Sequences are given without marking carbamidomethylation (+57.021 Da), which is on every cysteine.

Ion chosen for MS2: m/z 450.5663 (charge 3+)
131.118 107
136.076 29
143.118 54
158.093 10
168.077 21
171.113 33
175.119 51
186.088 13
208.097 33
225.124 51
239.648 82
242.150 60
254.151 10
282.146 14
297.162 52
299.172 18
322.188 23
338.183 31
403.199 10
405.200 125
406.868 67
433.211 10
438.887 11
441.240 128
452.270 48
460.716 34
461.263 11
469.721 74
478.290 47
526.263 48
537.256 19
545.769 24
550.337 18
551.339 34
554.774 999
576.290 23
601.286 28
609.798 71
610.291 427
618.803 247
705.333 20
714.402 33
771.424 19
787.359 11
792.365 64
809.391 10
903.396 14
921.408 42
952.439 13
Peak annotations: int(GL-CO) (143.118) | y1-NH3 (158.093) | int(GL) (171.113) | y1 (175.119) | int(QG) (186.088) | b2-NH3 (225.124) | y3++ (239.648) | b2 (242.150) | b3-NH3 (282.146) | y4++ (297.162) | b3 (299.172) | y2 (322.188) | y6++ (405.200) | y7-H2O++ (460.716) | y3-NH3 (461.263) | y7++ (469.721) | y3 (478.290) | y8++ (526.263) | y9-H2O++ (545.769) | y9++ (554.774) | y4-NH3 (576.290) | y10-H2O++ (609.798) | y10-NH3++ (610.291) | y10++ (618.803) | y5-NH3 (705.333) | y6-NH3 (792.365) | y6 (809.391) | y7-NH3 (921.408)
Call: LQGLESEDRFR, probability 99%
Calculated mass: 1348.6735 Da
Backbone bonds with an ion: 9 of 10
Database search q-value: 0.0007
Protein match: thioredoxin-dependent peroxiredoxin (Prdx4, A0A9J7GJH0)
Neutral mass: 1348.677 Da
Cleavage: one end was not made by the enzyme

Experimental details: The origin of the sample is Cricetulus griseus. Conditions of this sample: strain: CHO-K1GS (non-antibody producing); material: cell pellet; medium: CD FortiCHO with 4 mM L-glutamine; treatment: cycloheximide before harvest; dose: 100 µg/ml for 5 min; time: 96 h (exponential phase). The protease used was trypsin. The mass spectrometer used was Orbitrap Eclipse, with HCD as the fragmentation method.